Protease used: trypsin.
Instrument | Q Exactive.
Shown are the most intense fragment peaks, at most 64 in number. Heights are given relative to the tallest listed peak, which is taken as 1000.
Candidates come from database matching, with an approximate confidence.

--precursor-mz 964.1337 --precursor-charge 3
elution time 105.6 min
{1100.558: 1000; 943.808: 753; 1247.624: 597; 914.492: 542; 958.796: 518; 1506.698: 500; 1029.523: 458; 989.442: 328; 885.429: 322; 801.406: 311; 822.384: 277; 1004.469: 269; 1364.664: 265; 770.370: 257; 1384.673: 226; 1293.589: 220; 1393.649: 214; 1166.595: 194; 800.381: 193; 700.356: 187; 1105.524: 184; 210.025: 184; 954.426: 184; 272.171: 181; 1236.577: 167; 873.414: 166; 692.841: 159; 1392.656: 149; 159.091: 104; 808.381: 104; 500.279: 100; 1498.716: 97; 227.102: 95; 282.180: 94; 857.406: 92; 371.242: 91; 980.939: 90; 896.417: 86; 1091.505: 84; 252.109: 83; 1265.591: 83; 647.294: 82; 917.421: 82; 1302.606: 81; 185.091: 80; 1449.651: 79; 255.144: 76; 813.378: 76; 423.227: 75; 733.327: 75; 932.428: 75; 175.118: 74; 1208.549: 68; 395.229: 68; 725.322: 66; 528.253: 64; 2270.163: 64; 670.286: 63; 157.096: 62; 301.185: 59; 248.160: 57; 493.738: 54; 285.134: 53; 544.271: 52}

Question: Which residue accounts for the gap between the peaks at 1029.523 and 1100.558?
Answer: Subtraction gives 71.035, which matches the residue mass of alanine (A) (71.037).

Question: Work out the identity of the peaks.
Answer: 175.118 [y1+ +R], 272.171 [y2+ +P], 371.242 [y3+ +V], 500.279 [y4+ +E], 700.356 [y6+ +AE], 801.406 [y7+ +T], 914.492 [y8+ +L], 1029.523 [y9+ +D], 1100.558 [y10+ +A], 1247.624 [y11+ +F], 1384.673 [y12+ +H], 692.841 [y12++], 1498.716 [y13+ +N], 528.253 [b5+], 770.370 [b7+ +LE], 857.406 [b8+ +S], 1004.469 [b9+ +F], 1105.524 [b10+ +T], 1236.577 [b11+ +M], 1293.589 [b12+ +G], 647.294 [b12++], 1392.656 [b13+ +V], 1506.698 [b14+ +N], 822.384 [b15++ +H], 255.144 [y2-NH3+], 493.738 [b9-H2O++], 544.271 [b10-H2O++], 813.378 [b15-H2O++], 1265.591 [a12+], 1364.664 [a13+], 157.096 [int. GV], 252.109 [int. NH], 285.134 [int. HF], 1393.649 [b13+ isotope]

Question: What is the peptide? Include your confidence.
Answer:
#1 RAENGLESFTMGVNHFADLTAEEVPR [0.99]

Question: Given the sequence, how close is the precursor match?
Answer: Calculation gives m/z 964.1311, hence an error of +2.7 ppm.

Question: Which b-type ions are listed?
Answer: b5, b7, b8, b9, b10, b11, b12, b13, b14 and b15.